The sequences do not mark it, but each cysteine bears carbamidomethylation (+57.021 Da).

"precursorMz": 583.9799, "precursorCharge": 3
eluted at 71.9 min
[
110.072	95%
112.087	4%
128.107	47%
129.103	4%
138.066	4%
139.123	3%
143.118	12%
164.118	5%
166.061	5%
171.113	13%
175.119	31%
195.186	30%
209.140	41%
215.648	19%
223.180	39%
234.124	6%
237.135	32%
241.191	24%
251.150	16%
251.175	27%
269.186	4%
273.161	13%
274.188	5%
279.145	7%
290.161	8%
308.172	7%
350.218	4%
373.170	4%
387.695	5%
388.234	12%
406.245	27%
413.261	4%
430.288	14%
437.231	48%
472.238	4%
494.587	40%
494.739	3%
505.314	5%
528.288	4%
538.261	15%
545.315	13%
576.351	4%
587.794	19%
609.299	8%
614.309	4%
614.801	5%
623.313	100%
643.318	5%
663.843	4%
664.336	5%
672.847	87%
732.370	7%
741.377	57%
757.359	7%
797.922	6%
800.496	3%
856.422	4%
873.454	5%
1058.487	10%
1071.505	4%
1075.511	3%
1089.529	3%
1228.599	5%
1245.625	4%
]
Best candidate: [Acetyl]-LLHVAVSDVNDDVRR (moderate)
Peak identities:
* 110.072 = imm. H
* 112.087 = imm. R-NH3
* 128.107 = a1
* 143.118 = int. VA-CO
* 171.113 = int. VA
* 175.119 = y1
* 209.140 = int. HV-CO
* 215.648 = y3++
* 237.135 = int. HV
* 241.191 = a2
* 251.150 = int. LH
* 251.175 = b2-H2O
* 269.186 = b2
* 273.161 = y4++
* 308.172 = int. HVA
* 350.218 = int. LHV
* 373.170 = int. AVSD
* 387.695 = y6++
* 388.234 = b3-H2O
* 406.245 = b3
* 413.261 = y3-NH3
* 430.288 = y3
* 437.231 = y7++
* 494.587 = y13+++
* 494.739 = y8++
* 505.314 = b4
* 528.288 = y4-NH3
* 538.261 = y9++
* 545.315 = y4
* 576.351 = b5
* 587.794 = y10++
* 614.309 = y11-H2O++
* 614.801 = y11-NH3++
* 623.313 = y11++
* 643.318 = y5-NH3
* 663.843 = y12-H2O++
* 664.336 = y12-NH3++
* 672.847 = y12++
* 732.370 = y13-H2O++
* 741.377 = y13++
* 757.359 = y6-NH3
* 797.922 = y14++
* 856.422 = y7-NH3
* 873.454 = y7
* 1058.487 = y9-NH3
* 1075.511 = y9
* 1228.599 = y11-NH3
* 1245.625 = y11

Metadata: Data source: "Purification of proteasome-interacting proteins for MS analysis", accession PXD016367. The sample was obtained from Homo sapiens. Digested with trypsin. How were the spectra acquired? On Q Exactive, using HCD.